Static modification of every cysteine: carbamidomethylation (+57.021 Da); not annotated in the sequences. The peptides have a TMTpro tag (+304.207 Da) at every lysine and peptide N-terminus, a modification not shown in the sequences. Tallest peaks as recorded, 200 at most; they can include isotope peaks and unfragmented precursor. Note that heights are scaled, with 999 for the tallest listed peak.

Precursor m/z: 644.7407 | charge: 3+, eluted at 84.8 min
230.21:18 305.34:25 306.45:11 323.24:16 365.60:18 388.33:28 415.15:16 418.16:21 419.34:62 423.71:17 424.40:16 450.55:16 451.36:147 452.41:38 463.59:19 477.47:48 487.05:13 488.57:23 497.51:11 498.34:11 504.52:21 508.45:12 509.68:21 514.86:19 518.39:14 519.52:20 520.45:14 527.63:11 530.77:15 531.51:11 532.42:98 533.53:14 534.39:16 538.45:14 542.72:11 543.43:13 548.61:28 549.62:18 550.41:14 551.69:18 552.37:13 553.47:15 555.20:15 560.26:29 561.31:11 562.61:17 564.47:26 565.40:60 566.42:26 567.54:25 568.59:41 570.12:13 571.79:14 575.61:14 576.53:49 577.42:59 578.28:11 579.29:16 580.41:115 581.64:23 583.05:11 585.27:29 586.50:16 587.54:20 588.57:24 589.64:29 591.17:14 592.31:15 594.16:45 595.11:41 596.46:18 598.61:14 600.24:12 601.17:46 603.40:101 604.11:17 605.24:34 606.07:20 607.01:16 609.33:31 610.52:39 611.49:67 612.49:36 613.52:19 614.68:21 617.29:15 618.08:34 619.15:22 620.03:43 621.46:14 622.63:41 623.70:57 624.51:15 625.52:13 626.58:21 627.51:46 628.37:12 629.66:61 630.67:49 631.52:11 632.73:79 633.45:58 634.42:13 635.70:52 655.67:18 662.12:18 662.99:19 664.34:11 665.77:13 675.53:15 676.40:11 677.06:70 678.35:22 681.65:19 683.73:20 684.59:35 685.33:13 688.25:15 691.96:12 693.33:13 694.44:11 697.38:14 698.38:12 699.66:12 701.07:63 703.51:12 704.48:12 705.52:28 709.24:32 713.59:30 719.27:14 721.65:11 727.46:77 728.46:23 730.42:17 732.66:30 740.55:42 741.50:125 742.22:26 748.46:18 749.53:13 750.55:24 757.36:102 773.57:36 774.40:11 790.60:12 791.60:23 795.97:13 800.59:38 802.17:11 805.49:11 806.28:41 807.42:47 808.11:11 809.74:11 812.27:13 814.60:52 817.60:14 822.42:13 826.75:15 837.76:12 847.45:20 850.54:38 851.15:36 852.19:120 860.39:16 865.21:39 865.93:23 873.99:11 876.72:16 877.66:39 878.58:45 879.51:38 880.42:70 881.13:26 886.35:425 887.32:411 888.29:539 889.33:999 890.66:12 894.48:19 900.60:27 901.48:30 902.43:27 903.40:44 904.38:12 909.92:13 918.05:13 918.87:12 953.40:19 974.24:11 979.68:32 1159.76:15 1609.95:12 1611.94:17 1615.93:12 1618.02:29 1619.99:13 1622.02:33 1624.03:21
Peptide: NIIQKFEK
Est. probability: 99%
Theoretical neutral mass: 1931.2026 Da | Mass error: -1.2 ppm | Intensity explained: 14% | Bond coverage: 6 of 7 | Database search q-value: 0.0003 | From protein: Beta-galactosidase (GLB1, P16278) | Residues: 352-359 | Observed mass: 1931.200 Da | Order not shown by the fragments: I3-Q4
Assigned peaks:
419.34  b1
451.36  y1
452.41  y1 13C
532.42  b2
533.53  b2 13C
580.41  y2
603.40  b5²⁺
677.06  b6²⁺
701.07  y6²⁺
727.46  y3
728.46  y3 13C
741.50  b7²⁺
757.36  y7²⁺
773.57  b4
774.40  b4 13C

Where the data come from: The sample was prepared from Homo sapiens. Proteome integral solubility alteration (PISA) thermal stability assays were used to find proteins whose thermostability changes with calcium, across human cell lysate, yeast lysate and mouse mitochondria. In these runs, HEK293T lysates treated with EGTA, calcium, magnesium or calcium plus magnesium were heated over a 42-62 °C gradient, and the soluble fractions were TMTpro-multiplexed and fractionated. Conditions of this sample: strain: HEK293T; material: cell lysate, soluble fraction after heating; treatment: thermal gradient 42-62 °C (PISA); fraction: 3. The protein sample was treated with trypsin for digestion. Setup: Orbitrap Eclipse, CID. Fragment masses are of low resolution, good to about 0.5 m/z.